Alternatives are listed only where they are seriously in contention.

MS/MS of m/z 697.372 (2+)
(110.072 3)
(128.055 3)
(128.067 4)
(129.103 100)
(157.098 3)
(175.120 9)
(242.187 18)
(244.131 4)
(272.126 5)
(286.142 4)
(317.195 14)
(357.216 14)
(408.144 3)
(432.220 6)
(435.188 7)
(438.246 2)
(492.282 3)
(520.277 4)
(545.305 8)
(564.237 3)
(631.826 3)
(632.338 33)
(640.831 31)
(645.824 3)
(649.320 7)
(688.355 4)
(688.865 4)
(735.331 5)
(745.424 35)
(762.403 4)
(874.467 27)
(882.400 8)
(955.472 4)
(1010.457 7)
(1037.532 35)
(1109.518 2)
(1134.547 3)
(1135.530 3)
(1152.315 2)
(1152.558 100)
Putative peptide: LKDYELSLDAAR
Assignment confidence: 0.99
Runners-up: none close
PTMs: none | Backbone bonds with an ion: 10 of 11 | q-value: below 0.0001 | Protein match: ATP synthase subunit b (atpF, A0A4P6HQP9) | Observed mass: 1392.729 Da
Peak annotations: 175.12 = y1 | 317.20 = y3 | 432.22 = y4 | 545.31 = y5 | 632.34 = y6 | 745.42 = y7 | 874.47 = y8 | 1037.53 = y9 | 1152.56 = y10 | 640.83 = y11++ | 242.19 = b2 | 357.22 = b3 | 520.28 = b4 | 649.32 = b5 | 762.40 = b6 | 1134.55 = y10-H2O | 1135.53 = y10-NH3 | 631.83 = y11-H2O++ | 492.28 = a4 | 688.87 = precursor-NH3++ | 244.13 = int(KD) | 408.14 = int(DYE)
Likely also present: GVEVQFSAEDASR/2 at m/z 697.83, with 157.10 = b2 | 286.14 = b3 | 735.33 = y7 | 882.40 = y8 | 1010.46 = y9

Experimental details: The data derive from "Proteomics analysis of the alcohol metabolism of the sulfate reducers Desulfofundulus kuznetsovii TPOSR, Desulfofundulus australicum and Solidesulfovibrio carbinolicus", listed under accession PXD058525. Experimental condition: material: cells; genotype: wild type; treatment: electron donor: ethanol; dose: 20 mM; medium: sulfate basal medium with cobalt and vitamin B12; time: mid-exponential phase. The digest was prepared with trypsin. Spectra were recorded on Orbitrap Exploris 480 using HCD fragmentation.